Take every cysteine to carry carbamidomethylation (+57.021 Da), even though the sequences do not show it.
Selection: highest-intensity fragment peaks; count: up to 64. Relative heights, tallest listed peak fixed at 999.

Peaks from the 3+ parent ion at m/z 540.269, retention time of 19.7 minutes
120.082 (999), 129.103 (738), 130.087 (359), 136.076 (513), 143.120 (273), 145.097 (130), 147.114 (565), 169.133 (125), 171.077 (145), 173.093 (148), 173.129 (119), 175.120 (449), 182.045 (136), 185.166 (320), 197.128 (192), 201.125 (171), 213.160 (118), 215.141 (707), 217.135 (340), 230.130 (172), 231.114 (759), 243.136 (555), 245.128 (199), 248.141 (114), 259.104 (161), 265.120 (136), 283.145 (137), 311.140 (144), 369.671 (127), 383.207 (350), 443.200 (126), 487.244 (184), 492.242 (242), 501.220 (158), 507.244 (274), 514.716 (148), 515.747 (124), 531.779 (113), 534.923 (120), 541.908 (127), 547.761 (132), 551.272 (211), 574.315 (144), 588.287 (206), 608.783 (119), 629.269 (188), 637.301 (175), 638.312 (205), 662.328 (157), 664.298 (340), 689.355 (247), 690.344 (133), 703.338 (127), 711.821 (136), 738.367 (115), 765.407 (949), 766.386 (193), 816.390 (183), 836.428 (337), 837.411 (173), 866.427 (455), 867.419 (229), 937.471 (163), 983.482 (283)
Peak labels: {"147.11": "y1", "662.33": "y6", "983.48": "y9", "492.24": "y9 2+", "711.82": "y12 2+", "197.13": "b2", "129.10": "y1-H2O", "130.09": "y1-NH3", "547.76": "y10-H2O 2+", "169.13": "a2", "120.08": "Imm-F", "136.08": "Imm-Y"}
Proposed peptide: VPFYEPSHAEEVSK (0.90)
Modified residues: none | From protein: Ectonucleotide pyrophosphatase/phosphodiesterase family member 3 (ENPP3, O14638) | Taxon: Homo sapiens | Order not fixed by the main ion series: V1-P2, F3-E5, P6-H8, A9-S13

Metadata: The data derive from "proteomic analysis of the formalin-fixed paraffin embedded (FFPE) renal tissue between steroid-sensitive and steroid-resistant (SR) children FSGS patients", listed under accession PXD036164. Species of origin: Homo sapiens. Sample conditions: material: kidney biopsy, formalin-fixed paraffin-embedded; clinical group: focal segmental glomerulosclerosis (children). The digest was prepared with trypsin. Run on Q Exactive HF, fragmented with HCD.